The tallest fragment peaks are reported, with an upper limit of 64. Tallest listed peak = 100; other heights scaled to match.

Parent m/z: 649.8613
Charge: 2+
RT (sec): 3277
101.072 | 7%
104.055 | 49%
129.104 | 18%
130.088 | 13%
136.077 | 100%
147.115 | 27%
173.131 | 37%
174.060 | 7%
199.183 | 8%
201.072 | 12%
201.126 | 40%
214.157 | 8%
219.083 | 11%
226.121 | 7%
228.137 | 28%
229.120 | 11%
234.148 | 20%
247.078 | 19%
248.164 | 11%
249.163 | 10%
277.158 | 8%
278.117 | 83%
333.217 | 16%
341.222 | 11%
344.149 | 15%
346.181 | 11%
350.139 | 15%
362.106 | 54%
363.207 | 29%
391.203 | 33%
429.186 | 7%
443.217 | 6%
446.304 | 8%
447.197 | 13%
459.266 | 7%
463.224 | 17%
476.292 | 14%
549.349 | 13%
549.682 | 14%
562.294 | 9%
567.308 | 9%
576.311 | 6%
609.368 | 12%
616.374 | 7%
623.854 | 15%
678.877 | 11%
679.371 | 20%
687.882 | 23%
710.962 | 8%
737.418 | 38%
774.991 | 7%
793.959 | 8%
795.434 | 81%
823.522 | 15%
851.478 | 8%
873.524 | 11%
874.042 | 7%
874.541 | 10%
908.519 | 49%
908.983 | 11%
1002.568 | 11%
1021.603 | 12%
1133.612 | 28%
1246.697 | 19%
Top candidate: GGYLLGEYLVSK (0.99)
Monoisotopic mass: 1297.6918 Da; Mass error: +12.5 ppm; Matched intensity: 43%; Bond coverage: 8 of 11; Observed mass: 1297.708 Da; Residues the ladder does not order: G1-Y3, G6-E7
Peak labels: 129.104 is y(1)-18, 130.088 is y(1)-17, 136.077 is Imm-Y, 147.115 is y(1), 234.148 is y(2), 278.117 is b(3), 333.217 is y(3), 350.139 is int(GEY), 363.207 is a(4), 391.203 is b(4), 446.304 is y(4), 463.224 is int(LGEY), 609.368 is y(5), 795.434 is y(7), 908.519 is y(8), 1021.603 is y(9)

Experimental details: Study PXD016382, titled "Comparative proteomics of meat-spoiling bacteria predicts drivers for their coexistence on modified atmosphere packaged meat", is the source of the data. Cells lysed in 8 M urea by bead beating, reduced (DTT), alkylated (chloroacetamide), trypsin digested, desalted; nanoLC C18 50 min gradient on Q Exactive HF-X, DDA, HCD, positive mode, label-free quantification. Sample conditions: material: bacterial cells; medium: meat simulation medium; time: exponential growth phase. Digested with trypsin. Instrument and fragmentation method: Q Exactive HF-X, HCD.